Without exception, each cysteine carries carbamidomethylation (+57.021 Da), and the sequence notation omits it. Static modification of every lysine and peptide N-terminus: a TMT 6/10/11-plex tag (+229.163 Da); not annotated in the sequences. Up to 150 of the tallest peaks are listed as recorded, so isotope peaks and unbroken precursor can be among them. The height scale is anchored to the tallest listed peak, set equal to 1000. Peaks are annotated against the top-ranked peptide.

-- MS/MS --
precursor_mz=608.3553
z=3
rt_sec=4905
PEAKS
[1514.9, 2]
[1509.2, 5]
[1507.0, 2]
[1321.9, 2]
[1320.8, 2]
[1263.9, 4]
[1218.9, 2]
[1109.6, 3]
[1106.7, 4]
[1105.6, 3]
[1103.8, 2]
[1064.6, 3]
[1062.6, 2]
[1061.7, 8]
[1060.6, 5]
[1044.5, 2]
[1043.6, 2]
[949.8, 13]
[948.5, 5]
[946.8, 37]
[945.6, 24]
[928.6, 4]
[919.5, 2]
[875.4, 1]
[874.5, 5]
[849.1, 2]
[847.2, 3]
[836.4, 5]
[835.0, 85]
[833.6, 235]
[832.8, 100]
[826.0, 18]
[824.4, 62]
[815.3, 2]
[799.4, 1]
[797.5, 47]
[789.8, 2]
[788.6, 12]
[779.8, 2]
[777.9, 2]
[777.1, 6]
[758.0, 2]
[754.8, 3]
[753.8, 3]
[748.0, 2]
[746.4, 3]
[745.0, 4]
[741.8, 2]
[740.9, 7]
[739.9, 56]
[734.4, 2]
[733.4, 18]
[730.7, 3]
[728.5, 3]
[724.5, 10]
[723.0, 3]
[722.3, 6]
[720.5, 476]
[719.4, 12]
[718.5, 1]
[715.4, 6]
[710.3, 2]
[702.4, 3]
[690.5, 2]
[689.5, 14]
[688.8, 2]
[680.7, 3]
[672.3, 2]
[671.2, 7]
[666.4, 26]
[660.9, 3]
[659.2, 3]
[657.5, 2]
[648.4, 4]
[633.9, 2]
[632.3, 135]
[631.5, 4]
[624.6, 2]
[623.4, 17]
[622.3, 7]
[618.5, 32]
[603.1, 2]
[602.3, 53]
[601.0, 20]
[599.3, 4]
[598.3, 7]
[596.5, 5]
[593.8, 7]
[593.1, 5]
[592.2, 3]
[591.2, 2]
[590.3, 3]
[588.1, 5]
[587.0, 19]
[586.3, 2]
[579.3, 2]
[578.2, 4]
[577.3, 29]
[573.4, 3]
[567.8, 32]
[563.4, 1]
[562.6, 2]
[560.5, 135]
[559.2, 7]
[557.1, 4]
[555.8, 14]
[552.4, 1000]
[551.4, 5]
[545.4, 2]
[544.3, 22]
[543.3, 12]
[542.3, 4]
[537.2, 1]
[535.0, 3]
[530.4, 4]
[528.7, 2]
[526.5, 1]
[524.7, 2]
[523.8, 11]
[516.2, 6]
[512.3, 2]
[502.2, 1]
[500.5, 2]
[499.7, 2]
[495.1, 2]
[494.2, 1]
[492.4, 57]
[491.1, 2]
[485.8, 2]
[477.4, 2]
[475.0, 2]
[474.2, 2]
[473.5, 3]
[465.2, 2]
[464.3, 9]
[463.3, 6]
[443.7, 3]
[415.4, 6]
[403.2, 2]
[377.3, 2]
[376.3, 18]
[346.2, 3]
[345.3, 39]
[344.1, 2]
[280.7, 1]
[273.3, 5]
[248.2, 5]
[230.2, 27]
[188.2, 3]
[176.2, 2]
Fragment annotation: 560.5 is y(3) +PSK; 552.4 is y(6)^2+ +GKE; 666.4 is y(8)^2+ +LN[Deamidated]; 739.9 is y(9)^2+ +F; 345.3 is b(1) +D; 492.4 is b(2) +F; 720.5 is b(4) +LN[Deamidated]; 567.8 is b(6)^2+ +GK; 632.3 is b(7)^2+ +E
Candidate: DFLN[Deamidated]GKEPSK, high, 98%
Mods: deamidation on N4; Calculated monoisotopic mass: 1822.0445 Da; Mass error: -0.2 ppm; Intensity explained: 60%; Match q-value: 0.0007; Species: Paratrimastix pyriformis; Measured neutral mass: 1822.044 Da

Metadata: The specimen is from Paratrimastix pyriformis. Conditions of this sample: material: cells; tmt channels: differential centrifugation subcellular fractions (LOPIT). Protein cleavage by trypsin. Recorded with CID fragmentation (instrument: Orbitrap Fusion). The fragment scans are low resolution (about ±0.5 m/z).